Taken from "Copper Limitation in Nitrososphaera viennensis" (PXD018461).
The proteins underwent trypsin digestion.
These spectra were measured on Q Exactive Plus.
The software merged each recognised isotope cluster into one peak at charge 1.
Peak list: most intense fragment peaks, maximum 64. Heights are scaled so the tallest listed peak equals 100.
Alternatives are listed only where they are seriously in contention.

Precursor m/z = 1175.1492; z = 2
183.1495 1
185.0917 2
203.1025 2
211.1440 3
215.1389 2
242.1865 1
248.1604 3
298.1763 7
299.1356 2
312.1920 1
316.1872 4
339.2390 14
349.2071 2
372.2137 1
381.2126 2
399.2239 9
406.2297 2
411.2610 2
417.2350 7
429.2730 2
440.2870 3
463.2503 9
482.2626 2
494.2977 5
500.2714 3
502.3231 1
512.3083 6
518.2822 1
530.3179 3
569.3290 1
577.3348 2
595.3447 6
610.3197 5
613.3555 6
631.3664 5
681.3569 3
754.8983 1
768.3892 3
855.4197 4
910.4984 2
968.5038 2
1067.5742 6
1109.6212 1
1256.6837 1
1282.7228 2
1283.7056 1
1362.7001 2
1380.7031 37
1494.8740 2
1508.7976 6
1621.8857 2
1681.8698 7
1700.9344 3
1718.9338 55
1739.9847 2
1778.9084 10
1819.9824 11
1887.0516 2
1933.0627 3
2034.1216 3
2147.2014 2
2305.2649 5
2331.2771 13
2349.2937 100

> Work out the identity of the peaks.
m/z 248.1604: y2+
m/z 349.2071: y3+
m/z 406.2297: y4+
m/z 463.2503: y5+
m/z 610.3197: y6+
m/z 681.3569: y7+
m/z 768.3892: y8+
m/z 855.4197: y9+
m/z 968.5038: y10+
m/z 1067.5742: y11+
m/z 1380.7031: y14+
m/z 1508.7976: y15+
m/z 754.8983: y15++
m/z 1621.8857: y16+
m/z 1718.9338: y17+
m/z 1819.9824: y18+
m/z 910.4984: y18++
m/z 1933.0627: y19+
m/z 2034.1216: y20+
m/z 2147.2014: y21+
m/z 203.1025: b2+
m/z 316.1872: b3+
m/z 417.2350: b4+
m/z 530.3179: b5+
m/z 631.3664: b6+
m/z 1282.7228: b12+
m/z 1494.8740: b14+
m/z 1739.9847: b17+
m/z 1887.0516: b18+
m/z 1362.7001: y14-H2O+
m/z 1700.9344: y17-H2O+
m/z 185.0917: b2-H2O+
m/z 298.1763: b3-H2O+
m/z 399.2239: b4-H2O+
m/z 512.3083: b5-H2O+
m/z 613.3555: b6-H2O+
m/z 502.3231: a5+
m/z 2349.2937: precursor+
m/z 183.1495: internal PL-CO
m/z 211.1440: internal PL
m/z 215.1389: internal TL
m/z 242.1865: internal LK
m/z 312.1920: internal LTP
m/z 339.2390: internal PLK
m/z 429.2730: internal TLTL
m/z 440.2870: internal TPLK

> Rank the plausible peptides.
TTLTLTPLKPTDVLSSAFGGTTK 99%

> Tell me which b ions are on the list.
b2, b3, b4, b5, b6, b12, b14, b17 and b18.

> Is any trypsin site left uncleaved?
None.

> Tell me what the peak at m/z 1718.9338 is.
The signal at m/z 1718.9338 corresponds to y17+, namely the last 17 residues (PLKPTDVLSSAFGGTTK), charge 1+.

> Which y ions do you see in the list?
y2, y3, y4, y5, y6, y7, y8, y9, y10, y11, y14, y15, y16, y17, y18, y19, y20 and y21.